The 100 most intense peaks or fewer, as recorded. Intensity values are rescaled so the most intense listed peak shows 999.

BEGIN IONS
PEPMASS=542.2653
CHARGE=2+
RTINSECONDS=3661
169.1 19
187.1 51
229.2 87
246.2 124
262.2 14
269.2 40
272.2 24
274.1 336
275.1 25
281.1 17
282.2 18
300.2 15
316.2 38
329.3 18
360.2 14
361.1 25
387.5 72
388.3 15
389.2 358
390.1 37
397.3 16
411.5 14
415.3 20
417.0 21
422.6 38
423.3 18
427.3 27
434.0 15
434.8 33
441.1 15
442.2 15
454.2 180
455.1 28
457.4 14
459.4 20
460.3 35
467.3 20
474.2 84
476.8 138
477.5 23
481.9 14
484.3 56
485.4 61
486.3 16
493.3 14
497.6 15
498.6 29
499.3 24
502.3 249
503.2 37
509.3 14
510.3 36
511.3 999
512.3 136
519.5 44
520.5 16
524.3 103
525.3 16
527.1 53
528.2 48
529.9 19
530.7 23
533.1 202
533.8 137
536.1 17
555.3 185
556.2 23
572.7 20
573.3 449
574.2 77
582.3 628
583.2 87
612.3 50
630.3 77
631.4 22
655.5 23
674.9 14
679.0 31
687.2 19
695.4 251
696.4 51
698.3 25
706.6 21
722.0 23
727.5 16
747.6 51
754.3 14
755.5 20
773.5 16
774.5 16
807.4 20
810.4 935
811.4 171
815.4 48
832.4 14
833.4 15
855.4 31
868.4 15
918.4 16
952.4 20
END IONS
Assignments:
- 269.2: y2
- 454.2: y4
- 511.3: y5
- 582.3: y6
- 695.4: y7
- 810.4: y8
- 274.1: b2
- 389.2: b3
- 502.3: b4
- 573.3: b5
- 630.3: b6
- 815.4: b8
- 476.8: b9²⁺
- 484.3: b4-H2O
- 555.3: b5-H2O
- 612.3: b6-H2O
- 246.2: a2
- 361.1: a3
- 474.2: a4
- 533.1: precursor-H2O²⁺
- 390.1: b3+i
- 455.1: y4+i
- 503.2: b4+i
- 512.3: y5+i
- 556.2: b5-H2O+i
- 574.2: b5+i
- 583.2: y6+i
- 631.4: b6+i
- 696.4: y7+i
- 811.4: y8+i
Peptide call: SWDLAGGQHL, probability 99%
Modified residues: none
Calculated monoisotopic mass: 1082.5145 Da
Explained intensity: 76%
Taxon: Homo sapiens
Measured neutral mass: 1082.516 Da
Stretches of unproven order: S1-W2, G7-Q8

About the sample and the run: The specimen is from Homo sapiens. Digest: chymotrypsin. MS/MS fragmentation: CID. MS2 resolution: low (0.5 m/z tolerance).